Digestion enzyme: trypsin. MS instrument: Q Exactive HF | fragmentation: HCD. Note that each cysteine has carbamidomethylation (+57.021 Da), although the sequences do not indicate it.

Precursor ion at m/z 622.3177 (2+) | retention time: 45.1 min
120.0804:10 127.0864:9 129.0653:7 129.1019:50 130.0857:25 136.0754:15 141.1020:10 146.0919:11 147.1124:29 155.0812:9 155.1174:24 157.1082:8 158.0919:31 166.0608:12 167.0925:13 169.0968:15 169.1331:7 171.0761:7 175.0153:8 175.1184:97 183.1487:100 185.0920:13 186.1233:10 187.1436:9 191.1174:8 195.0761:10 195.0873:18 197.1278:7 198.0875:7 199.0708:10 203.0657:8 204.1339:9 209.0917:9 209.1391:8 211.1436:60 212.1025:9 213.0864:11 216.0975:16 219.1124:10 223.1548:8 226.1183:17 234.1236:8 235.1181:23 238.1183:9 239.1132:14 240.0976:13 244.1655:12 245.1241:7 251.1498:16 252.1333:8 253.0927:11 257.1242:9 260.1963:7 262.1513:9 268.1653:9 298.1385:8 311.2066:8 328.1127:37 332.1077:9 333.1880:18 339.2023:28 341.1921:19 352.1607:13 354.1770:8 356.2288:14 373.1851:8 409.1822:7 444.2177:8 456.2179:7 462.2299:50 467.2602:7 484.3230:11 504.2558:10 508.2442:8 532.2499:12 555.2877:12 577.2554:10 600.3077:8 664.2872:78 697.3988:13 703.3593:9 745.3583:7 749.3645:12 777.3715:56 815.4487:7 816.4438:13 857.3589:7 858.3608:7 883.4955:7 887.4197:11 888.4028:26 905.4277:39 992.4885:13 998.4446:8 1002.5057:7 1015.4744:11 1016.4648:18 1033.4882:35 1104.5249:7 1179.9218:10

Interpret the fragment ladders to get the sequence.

Taking the precursor at m/z 622.3177 with its charge of 2+, we get a neutral mass of 1242.621 Da.

Take water plus a proton (19.018) as the start and read the y series from the C-terminus:
y1 175.1184: +156.1006 = R
y2 262.1513: +87.0329 = S
y3 333.1880: +71.0367 = A
y4 462.2299: +129.0419 = E
y5 577.2554: +115.0255 = D
y6 664.2872: +87.0318 = S
y7 777.3715: +113.0843 = L/I
y8 905.4277: +128.0562 = Q
y9 1033.4882: +128.0605 = Q
y10 1104.5249: +71.0367 = A
From the last y ion to the intact peptide (MH+): 139.10 = L/I with the terminal +26.02

Stepping through the b ions from the N-terminus, beginning from a proton (1.007):
b2 211.1436: +210.1363 = a gap (could be L/I + P, in either order)
b3 339.2023: +128.0587 = Q
b4 467.2602: +128.0579 = Q

Sequence matched: [Delta:H(2)C(2)]-LAQQISDEASR (theoretical mass 1242.620 Da). The ladders do not distinguish L from I.

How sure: probable, 85%
Ion assignments: 183.1487 = a2, 175.1184 = y1, 664.2872 = y6, 211.1436 = b2, 777.3715 = y7, 462.2299 = y4, 905.4277 = y8, 1033.4882 = y9, 158.0919 = y1-17, 339.2023 = b3, 888.4028 = y8-17, 333.1880 = y3, 1016.4648 = y9-17, 887.4197 = y8-18, 1015.4744 = y9-18, 577.2554 = y5, 262.1513 = y2, 332.1077 = internal-SDE, 257.1242 = internal-QQ, 311.2066 = a3, 508.2442 = y9-18^2+, 444.2177 = y4-18, 203.0657 = internal-SD, 157.1082 = y1-18, 467.2602 = b4, 245.1241 = y2-17, 1104.5249 = y10